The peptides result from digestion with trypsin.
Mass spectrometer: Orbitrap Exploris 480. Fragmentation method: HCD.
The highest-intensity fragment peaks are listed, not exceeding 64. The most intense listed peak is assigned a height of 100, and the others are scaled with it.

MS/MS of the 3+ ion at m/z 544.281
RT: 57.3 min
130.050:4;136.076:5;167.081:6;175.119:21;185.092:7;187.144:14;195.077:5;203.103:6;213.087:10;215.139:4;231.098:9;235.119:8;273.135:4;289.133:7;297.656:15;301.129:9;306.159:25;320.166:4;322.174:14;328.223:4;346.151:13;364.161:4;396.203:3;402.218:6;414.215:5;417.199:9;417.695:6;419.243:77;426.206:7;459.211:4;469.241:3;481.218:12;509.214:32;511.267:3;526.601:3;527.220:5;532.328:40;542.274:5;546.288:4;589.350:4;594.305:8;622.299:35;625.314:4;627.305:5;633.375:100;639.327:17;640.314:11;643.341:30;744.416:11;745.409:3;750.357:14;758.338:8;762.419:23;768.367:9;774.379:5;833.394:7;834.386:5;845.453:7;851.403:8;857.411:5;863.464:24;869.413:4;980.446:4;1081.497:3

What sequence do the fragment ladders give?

Precursor m/z 544.281, charge 3+, neutral mass 1629.821 Da.

The y ions, taken from the C-terminus, build up from water plus a proton (19.018):
y1 175.119: +156.101 = R
y2 306.159: +131.040 = M
y3 419.243: +113.084 = L/I
y4 532.328: +113.085 = L/I
y5 633.375: +101.047 = T
y6 762.419: +129.044 = E
y7 863.464: +101.045 = T
Beyond the last y ion, up to the whole peptide (MH+): 767.36 = residues not identified by this step

b-ion ladder, read starting at the N-terminus, from a single proton (1.007):
b 364.161: +363.154 = residues not identified by this step
b 527.220: +163.059 = Y
b 640.314: +113.094 = L/I
b 768.367: +128.053 = Q
b 869.413: +101.046 = T

From these steps alone: {363.154}YLQTETLLMR. Any L could be I.

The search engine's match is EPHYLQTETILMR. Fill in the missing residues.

363.154 Da is EPH, whose residues add up to 363.154.
Whole peptide: calculated 1629.818 Da, measured 1629.821.

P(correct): 99%
Annotation: 136.076 (Imm-Y); 175.119 (y1); 187.144 (internal TI-CO); 203.103 (internal TE-CO); 213.087 (internal TE-H2O); 215.139 (internal TI); 231.098 (internal TE); 235.119 (internal PH); 273.135 (internal HY-CO); 289.133 (y2-NH3); 301.129 (internal HY); 306.159 (y2); 328.223 (internal TIL); 346.151 (b3-H2O); 364.161 (b3); 402.218 (y3-NH3); 414.215 (internal HYL); 419.243 (y3); 426.206 (b7-H2O²⁺); 509.214 (b4-H2O); 511.267 (internal PHYL); 527.220 (b4); 532.328 (y4); 542.274 (internal HYLQ); 622.299 (b5-H2O); 633.375 (y5); 639.327 (internal PHYLQ); 640.314 (b5); 750.357 (b6-H2O); 762.419 (y6); 768.367 (b6); 845.453 (y7-H2O); 851.403 (b7-H2O); 863.464 (y7); 869.413 (b7); 980.446 (b8-H2O); 1081.497 (b9-H2O)
Likely interfering peptide: LPEGTEMVMPGDNLK (3+, m/z 544.26): 546.288 (y5); 643.341 (y6); 758.338 (b7); 774.379 (y7); 857.411 (b8)